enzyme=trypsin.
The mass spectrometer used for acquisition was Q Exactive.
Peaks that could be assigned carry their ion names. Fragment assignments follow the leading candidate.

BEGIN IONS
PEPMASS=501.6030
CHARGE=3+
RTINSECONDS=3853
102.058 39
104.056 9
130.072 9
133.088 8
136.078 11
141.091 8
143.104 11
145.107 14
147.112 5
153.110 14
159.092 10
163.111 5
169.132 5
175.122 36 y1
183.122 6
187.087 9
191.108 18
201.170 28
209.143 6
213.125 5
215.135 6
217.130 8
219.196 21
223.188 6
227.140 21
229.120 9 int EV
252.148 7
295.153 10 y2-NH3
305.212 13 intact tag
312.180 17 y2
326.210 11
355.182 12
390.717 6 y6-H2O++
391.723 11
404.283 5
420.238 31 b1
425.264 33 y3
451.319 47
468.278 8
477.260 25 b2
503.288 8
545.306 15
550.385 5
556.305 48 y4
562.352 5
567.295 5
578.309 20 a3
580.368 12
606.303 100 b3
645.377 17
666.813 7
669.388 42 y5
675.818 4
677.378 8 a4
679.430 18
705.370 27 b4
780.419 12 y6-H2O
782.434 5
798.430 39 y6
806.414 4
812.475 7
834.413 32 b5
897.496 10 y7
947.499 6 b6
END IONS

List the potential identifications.
  [+304.2054]-DGEVELMLHR - near certain

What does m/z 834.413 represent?
What appears at m/z 834.413 is b5, namely the first 5 residues (DGEVE), charge 1+.

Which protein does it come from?
Alpha-mannosidase (Lalb_Chr05g0229791, A0A6A5MMT3, Lupinus albus), residues 804 to 813 (other genes whose proteins hold it: 2).

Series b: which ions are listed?
b1, b2, b3, b4, b5 and b6.